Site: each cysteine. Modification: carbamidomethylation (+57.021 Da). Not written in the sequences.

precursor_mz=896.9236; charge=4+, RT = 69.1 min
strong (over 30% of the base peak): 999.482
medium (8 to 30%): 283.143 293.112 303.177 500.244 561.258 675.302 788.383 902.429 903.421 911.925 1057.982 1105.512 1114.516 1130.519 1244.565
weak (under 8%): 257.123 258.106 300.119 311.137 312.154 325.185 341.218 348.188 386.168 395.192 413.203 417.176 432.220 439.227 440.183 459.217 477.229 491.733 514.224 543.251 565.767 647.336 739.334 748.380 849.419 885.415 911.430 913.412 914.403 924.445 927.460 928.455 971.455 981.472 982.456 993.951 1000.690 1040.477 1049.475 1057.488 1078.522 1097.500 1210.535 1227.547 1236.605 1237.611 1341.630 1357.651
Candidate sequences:
#1 ADAQQNKFN[Deamidated]KDQQSAFYEILNMPNLNEEQR	40%
#2 ADAQQNKFNKDQQ[Deamidated]SAFYEILNMPNLNEEQR	25%
#3 ADAQQNKFNKDQ[Deamidated]QSAFYEILNMPNLNEEQR	20%
#4 ADAQQN[Deamidated]KFNKDQQSAFYEILNMPNLNEEQR	5%
Source protein: Immunoglobulin G-binding protein A (spa, P38507) | Organism: Staphylococcus aureus | Measured neutral mass: 3583.665 Da
Annotated peaks under the best match:
- y2, 303.177
- y3, 432.220
- y4, 561.258
- y5, 675.302
- y6, 788.383
- y7, 902.429
- y8, 999.482
- y8++, 500.244
- y9, 1130.519
- y9++, 565.767
- y10, 1244.565
- y11, 1357.651
- y22++, 1341.630
- b3, 258.106
- b4, 386.168
- b5, 514.224
- b8, 903.421
- b16++, 911.925
- b18++, 1057.982
- b19++, 1114.516
- y4-H2O, 543.251
- y8-H2O, 981.472
- y8-NH3, 982.456
- y8-NH3++, 491.733
- y10-NH3, 1227.547
- b7-NH3, 739.334
- b8-H2O, 885.415
- b18-NH3++, 1049.475
- b19-H2O++, 1105.512
- int. QQ, 257.123
- int. FY-CO, 283.143
- int. YE, 293.112
- int. FY, 311.137
- int. PNL, 325.185
- int. ILN, 341.218
- int. PNLN, 439.227
- int. FYE, 440.183

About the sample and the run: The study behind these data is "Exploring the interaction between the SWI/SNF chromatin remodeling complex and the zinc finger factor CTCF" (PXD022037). The biological source of the sample is Homo sapiens. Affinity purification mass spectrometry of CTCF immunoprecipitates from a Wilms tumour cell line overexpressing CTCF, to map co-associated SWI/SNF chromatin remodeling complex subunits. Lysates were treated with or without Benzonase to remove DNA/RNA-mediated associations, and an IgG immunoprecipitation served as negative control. Experimental condition: strain: WiT49; material: cell lysate immunoprecipitate; genotype: CTCF overexpression; treatment: anti-CTCF immunoprecipitation; lysate pretreatment: Benzonase. The proteins were cleaved with trypsin. Acquisition: HCD on Q Exactive HF.